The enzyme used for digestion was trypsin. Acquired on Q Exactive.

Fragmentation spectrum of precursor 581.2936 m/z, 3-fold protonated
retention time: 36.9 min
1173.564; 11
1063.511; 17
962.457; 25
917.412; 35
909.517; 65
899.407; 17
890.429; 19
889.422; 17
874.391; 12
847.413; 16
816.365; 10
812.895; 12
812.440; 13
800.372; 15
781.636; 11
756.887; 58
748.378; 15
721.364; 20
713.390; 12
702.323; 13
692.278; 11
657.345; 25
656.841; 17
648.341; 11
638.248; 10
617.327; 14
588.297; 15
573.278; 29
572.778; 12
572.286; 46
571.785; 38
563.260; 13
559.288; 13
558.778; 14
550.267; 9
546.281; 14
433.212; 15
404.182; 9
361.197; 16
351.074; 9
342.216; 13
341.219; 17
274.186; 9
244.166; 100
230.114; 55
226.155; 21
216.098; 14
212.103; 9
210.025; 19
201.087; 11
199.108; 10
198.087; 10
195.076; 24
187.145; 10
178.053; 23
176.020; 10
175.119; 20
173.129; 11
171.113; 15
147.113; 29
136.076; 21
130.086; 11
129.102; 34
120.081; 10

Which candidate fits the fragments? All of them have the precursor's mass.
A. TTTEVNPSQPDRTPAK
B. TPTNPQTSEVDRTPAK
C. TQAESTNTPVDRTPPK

Final answer: C, TQAESTNTPVDRTPPK.

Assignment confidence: 0.99
Identified fragments: 244.166 y2 | 909.517 y8 | 756.887 y14++ | 230.114 b2 | 129.102 y1-H2O | 147.113 y1 | 657.345 y12++ isotope | 226.155 y2-H2O | 721.364 y13++ | 656.841 y12++ | 341.219 y3 | 171.113 y3++ | 748.378 y14-NH3++ | 713.390 y6 | 648.341 y12-NH3++ | 130.086 y1-NH3 | 212.103 b2-H2O